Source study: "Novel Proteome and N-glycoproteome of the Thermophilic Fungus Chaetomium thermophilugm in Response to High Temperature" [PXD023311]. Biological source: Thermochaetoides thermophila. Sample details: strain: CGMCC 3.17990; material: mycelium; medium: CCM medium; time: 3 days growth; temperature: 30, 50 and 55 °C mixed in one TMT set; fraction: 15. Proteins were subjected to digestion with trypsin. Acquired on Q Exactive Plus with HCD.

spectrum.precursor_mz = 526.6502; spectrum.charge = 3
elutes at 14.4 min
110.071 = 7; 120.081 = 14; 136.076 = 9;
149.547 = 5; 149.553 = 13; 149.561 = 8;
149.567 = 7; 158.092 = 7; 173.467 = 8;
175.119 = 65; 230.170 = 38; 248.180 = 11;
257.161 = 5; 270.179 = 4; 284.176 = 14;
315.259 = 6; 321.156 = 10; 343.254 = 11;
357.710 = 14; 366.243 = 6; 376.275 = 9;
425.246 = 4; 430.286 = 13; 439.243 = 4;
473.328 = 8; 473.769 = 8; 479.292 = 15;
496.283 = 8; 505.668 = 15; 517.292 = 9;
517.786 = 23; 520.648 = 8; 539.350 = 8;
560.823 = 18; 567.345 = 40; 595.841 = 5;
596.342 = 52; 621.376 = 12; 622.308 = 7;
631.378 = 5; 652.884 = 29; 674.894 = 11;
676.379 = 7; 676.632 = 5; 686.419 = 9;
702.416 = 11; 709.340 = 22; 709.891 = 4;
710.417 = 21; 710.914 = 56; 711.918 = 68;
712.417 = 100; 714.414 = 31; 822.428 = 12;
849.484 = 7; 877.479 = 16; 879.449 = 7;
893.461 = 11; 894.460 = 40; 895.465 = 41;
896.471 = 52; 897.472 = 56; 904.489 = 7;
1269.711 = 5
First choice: [TMT6plex]-SK[TMT6plex]GPEYAIVR
Assignment confidence: near certain, 99%
Lower-ranked matches: -
PTMs: a TMT 6/10/11-plex tag on the N-terminus and a TMT 6/10/11-plex tag on K2
Molecular formula: C66[13C]8H122N16[15N]2O19
Theoretical neutral mass: 1576.9343 Da
Error: -3.5 ppm
Matched intensity: 25%
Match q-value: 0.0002
Fragment annotation: 175.119 [y1], 596.342 [b7++], 230.170 [tag ion], 652.884 [b8++], 560.823 [b6++], 479.292 [b5++], 621.376 [y5], 702.416 [b9++], 136.076 [Imm-Y], 520.648 [precursor-H2O+++], 904.489 [y8], 158.092 [y1-NH3], 366.243 [b3++], 631.378 [y9++], 257.161 [y2-NH3]